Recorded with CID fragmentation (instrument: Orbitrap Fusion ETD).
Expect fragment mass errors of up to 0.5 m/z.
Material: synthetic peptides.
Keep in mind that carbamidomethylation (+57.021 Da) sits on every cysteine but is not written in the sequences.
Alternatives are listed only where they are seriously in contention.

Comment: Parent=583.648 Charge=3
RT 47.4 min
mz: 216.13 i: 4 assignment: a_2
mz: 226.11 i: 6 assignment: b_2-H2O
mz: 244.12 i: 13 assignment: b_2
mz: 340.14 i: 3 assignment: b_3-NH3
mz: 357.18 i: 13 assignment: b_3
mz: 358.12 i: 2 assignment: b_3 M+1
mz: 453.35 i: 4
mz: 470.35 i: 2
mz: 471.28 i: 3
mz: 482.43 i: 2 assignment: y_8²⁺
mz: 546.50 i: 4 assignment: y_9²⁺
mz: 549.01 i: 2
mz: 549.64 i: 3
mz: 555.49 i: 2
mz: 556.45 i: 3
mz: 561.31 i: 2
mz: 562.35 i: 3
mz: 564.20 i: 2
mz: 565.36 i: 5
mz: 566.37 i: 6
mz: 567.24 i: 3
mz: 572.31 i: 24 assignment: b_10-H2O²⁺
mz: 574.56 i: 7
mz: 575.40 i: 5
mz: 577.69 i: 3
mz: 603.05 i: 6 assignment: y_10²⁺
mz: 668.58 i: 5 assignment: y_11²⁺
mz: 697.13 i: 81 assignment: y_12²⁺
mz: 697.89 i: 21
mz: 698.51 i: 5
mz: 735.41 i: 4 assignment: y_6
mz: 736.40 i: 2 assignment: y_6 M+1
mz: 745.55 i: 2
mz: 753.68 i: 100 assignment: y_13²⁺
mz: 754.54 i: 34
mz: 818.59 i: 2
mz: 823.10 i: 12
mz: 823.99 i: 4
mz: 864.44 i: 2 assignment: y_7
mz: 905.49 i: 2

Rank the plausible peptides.
  NEIGMLKVEFQALEK (confidence 99%)

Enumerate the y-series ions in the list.
y6, y7, y8, y9, y10, y11, y12 and y13.

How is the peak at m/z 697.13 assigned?
The identity of the m/z 697.13 peak is y_12²⁺: the last 12 residues (GMLKVEFQALEK), charge 2+.